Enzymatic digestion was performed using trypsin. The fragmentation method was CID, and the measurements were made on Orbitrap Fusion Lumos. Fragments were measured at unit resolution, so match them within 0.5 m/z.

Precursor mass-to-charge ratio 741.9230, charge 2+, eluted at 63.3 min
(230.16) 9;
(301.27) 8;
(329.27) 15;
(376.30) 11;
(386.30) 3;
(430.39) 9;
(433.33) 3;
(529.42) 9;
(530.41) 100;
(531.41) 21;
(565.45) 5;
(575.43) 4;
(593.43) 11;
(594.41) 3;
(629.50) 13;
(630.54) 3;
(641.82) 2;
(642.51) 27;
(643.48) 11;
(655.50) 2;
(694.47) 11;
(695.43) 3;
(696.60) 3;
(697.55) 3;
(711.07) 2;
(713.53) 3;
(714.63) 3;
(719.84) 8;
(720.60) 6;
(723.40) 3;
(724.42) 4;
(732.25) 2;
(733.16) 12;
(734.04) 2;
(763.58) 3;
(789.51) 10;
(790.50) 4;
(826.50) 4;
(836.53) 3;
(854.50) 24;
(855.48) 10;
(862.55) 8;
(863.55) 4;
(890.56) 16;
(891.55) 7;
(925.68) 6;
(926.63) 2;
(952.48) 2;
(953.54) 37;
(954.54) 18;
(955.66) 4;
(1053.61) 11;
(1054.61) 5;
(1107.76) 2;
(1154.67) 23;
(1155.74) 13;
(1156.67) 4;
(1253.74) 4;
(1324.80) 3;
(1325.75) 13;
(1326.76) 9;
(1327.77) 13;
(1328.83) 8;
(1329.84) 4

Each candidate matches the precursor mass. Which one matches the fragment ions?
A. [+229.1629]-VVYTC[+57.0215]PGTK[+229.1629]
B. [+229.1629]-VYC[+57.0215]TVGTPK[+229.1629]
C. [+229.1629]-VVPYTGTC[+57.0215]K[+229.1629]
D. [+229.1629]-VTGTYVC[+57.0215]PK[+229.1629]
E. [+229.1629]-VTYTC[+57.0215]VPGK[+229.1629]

Answer: E
Matched b and y ions stand at 4 for A, 4 for B, 6 for C, 7 for D and 15 for E.

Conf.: 0.99
Annotation:
* 301.27 = a1
* 329.27 = b1
* 376.30 = y1
* 430.39 = b2
* 433.33 = y2
* 530.41 = y3
* 531.41 = y3 isotope
* 565.45 = a3
* 575.43 = b3-H2O
* 593.43 = b3
* 594.41 = b3 isotope
* 629.50 = y4
* 630.54 = y4 isotope
* 694.47 = b4
* 695.43 = b4 isotope
* 733.16 = precursor-H2O^2
* 789.51 = y5
* 790.50 = y5 isotope
* 826.50 = a5
* 836.53 = b5-H2O
* 854.50 = b5
* 855.48 = b5 isotope
* 890.56 = y6
* 891.55 = y6 isotope
* 953.54 = b6
* 954.54 = b6 isotope
* 1053.61 = y7
* 1054.61 = y7 isotope
* 1107.76 = b8
* 1154.67 = y8
* 1155.74 = y8 isotope